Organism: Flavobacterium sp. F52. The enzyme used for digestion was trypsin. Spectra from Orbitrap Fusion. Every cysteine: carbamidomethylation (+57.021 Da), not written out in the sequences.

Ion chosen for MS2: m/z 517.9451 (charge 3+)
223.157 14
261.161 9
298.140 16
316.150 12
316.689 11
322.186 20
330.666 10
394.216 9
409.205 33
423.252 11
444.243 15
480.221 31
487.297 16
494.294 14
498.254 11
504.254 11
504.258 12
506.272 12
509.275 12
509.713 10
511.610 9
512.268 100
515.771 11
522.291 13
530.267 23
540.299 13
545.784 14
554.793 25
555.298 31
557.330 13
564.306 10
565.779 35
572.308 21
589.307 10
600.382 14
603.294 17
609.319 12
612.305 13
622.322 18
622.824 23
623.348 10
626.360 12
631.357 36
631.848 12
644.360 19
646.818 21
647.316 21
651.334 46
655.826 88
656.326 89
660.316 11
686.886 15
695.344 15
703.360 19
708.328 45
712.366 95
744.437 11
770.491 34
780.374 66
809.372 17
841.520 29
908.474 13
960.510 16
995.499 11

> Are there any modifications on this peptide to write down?
None.

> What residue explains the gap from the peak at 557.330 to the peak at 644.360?
A difference of 87.030 is observed; it matches serine (S), residue mass 87.032.

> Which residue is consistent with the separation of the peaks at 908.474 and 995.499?
The residue matching the gap of 87.025 is serine (S), residue mass 87.032.

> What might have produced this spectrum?
KLSDLSKEELFDK (99%)

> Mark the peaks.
[(298.140, "internal LSD-H2O"), (316.150, "internal LSD"), (409.205, "y3"), (444.243, "b4"), (498.254, "y8++"), (512.268, "precursor-NH3+++"), (515.771, "b9++"), (522.291, "y4"), (540.299, "b5-NH3"), (545.784, "y9-H2O++"), (554.793, "y9++"), (555.298, "y9++ 13C"), (557.330, "b5"), (572.308, "b10++"), (603.294, "y10-H2O++"), (612.305, "y10++"), (644.360, "b6"), (646.818, "y11-H2O++"), (647.316, "y11-NH3++"), (651.334, "y5"), (655.826, "y11++"), (656.326, "y11++ 13C"), (703.360, "b12++"), (712.366, "y12++"), (780.374, "y6"), (908.474, "y7"), (995.499, "y8")]
Likely also present: HIDNIDTLHAIYK [z=3] - b4 480.221, y4 494.294, y5 631.357, b6 708.328, y6 744.437, b7 809.372, y8 960.510